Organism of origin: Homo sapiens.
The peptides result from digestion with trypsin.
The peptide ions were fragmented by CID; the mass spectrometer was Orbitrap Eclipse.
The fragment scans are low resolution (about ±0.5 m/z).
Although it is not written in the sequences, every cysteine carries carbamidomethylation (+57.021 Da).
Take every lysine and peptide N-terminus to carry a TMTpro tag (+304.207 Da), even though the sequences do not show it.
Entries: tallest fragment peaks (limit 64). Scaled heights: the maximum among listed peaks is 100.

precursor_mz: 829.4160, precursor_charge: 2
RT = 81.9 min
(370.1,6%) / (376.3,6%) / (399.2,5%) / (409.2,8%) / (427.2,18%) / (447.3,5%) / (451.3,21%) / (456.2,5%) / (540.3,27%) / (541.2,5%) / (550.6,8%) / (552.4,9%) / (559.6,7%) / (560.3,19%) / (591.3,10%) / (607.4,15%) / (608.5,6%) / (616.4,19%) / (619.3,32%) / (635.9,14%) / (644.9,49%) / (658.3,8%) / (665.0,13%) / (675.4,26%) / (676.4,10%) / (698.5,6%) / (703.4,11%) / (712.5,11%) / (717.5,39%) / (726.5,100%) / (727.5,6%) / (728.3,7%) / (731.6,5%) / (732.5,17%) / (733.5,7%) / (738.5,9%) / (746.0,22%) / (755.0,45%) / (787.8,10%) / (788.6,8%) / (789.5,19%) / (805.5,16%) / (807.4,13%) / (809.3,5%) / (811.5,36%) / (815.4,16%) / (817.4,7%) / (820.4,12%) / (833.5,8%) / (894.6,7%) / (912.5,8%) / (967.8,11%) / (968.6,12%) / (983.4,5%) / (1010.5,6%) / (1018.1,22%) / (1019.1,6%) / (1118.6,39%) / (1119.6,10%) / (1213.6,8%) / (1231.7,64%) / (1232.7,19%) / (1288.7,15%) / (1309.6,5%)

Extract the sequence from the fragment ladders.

The precursor appears at m/z 829.4160 with charge 2+; its neutral mass is 1656.817 Da.

y ions: C-terminus first, starting mass water plus a proton (19.018):
y(n) 370.1: +351.1 = residues left unassigned
y(n) 427.2: +57.1 = G
y(n) 540.3: +113.1 = L/I
y(n) 728.3: +188.0 = a gap, perhaps G + M, or S + T
y(n) 983.4: +255.1 = a gap, perhaps R + V
End of the y ladder to MH+: 674.4 = residues left unassigned

b series, reading in from the N-terminus, initial value a proton (1.007):
b1 376.3: +375.3 = A with the terminal +304.21
b2 447.3: +71.0 = A
b3 560.3: +113.0 = L/I
b4 675.4: +115.1 = D
b5 732.5: +57.1 = G
b6 833.5: +101.0 = T
b(n) 1118.6: +285.1 = a gap, perhaps E + R, or V + W
b(n) 1231.7: +113.1 = L/I
b(n) 1288.7: +57.0 = G
Taking water and the last b ion from MH+ leaves 351.1 = residues left unassigned

Across the two ladders, b 833.5 to the complement of y 728.3: 97.0 = P

That gives AALDGTP{188.0}LG{351.1}; these steps do not settle the rest. L = Leu or Ile.

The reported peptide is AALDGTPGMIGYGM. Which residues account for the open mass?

GM accounts for the 188.0 gap (calc. 188.062).
YGM accounts for the 351.1 gap (calc. 351.125).
Its calculated mass is 1656.818 Da, and the precursor gives 1656.817.

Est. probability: 0.99
Assigned peaks: [(370.1, "y3"), (376.3, "b1"), (409.2, "y4-H2O"), (427.2, "y4"), (447.3, "b2"), (540.3, "y5"), (541.2, "y5 13C"), (560.3, "b3"), (675.4, "b4"), (676.4, "b4 13C"), (728.3, "y7"), (732.5, "b5"), (733.5, "b5 13C"), (805.5, "a6"), (807.4, "y8-H2O"), (815.4, "b6-H2O"), (820.4, "parent-H2O^2+"), (833.5, "b6"), (912.5, "b7-H2O"), (983.4, "y10"), (1118.6, "b9"), (1119.6, "b9 13C"), (1213.6, "b10-H2O"), (1231.7, "b10"), (1232.7, "b10 13C"), (1288.7, "b11")]